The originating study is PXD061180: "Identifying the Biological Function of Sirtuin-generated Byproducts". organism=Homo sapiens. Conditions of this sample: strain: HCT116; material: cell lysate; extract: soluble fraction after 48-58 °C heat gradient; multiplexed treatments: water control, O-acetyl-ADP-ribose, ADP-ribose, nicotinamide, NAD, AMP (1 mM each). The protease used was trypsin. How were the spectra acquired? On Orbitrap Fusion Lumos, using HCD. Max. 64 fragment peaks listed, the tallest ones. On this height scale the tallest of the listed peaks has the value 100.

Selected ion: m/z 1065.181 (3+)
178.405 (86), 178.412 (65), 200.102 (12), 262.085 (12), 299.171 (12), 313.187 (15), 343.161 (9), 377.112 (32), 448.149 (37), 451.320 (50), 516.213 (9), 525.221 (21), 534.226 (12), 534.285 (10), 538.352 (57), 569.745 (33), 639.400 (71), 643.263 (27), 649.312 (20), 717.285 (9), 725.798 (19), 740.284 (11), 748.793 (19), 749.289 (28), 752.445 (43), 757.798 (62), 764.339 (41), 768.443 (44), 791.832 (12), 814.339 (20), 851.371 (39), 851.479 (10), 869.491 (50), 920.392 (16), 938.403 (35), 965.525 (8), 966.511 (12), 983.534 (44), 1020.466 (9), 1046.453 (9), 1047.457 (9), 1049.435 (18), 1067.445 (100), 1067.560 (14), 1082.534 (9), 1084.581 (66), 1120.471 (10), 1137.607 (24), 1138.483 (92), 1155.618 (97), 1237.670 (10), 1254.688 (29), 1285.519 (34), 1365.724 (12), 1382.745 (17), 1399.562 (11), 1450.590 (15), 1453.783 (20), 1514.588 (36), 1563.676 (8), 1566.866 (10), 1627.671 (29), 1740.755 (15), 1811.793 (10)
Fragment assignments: y(1) +K(+304.21) (451.320) | y(2) +S (538.352) | y(3) +T (639.400) | y(4) +E (768.443) | y(5) +T (869.491) | y(6) +N (983.534) | y(7) +T (1084.581) | y(8) +A (1155.618) | y(9) +V (1254.688) | y(10) +Q (1382.745) | y(11) +A (1453.783) | y(12) +L (1566.866) | b(2) +(+304.21)-ND (534.285) | b(3) +D (649.312) | b(4) +D (764.339) | b(5) +S (851.371) | b(6) +S (938.403) | b(7) +E (1067.445) | b(8) +A (1138.483) | b(9) +M(+15.99) (1285.519) | b(10) +N (1399.562) | b(11) +D (1514.588) | b(12) +I (1627.671) | b(13) +L (1740.755) | b(14) +A (1811.793) | y(5)-H2O (851.479) | y(6)-H2O (965.525) | y(6)-NH3 (966.511) | y(7)-NH3 (1067.560) | y(8)-H2O (1137.607) | y(9)-NH3 (1237.670) | y(10)-NH3 (1365.724) | b(6)-H2O (920.392) | b(7)-H2O (1049.435) | b(8)-H2O (1120.471) | b(11)-CH4SO (1450.590) | b(12)-CH4SO (1563.676) | internal AQ (200.102) | internal M(+15.99)N (262.085) | internal AQV (299.171) | internal LAQ (313.187) | internal NDI (343.161) | internal M(+15.99)ND (377.112) | internal AM(+15.99)ND (448.149)
Match: (+304.21)-NDDDSSEAM(+15.99)NDILAQVATNTETSK(+304.21)
Confidence: 99%
PTMs: a TMTpro tag on the N-terminus, oxidation on M9 and a TMTpro tag on K24
Elemental formula: C117[13C]14H215N31[15N]4O54S
Monoisotopic mass: 3192.5225 Da
Bond coverage: 22 of 23
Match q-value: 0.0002
Protein match: AP-1 complex subunit gamma-1 (AP1G1, O43747)
Organism: Homo sapiens
Measured neutral mass: 3192.521 Da
Stretches of unproven order: N1-D2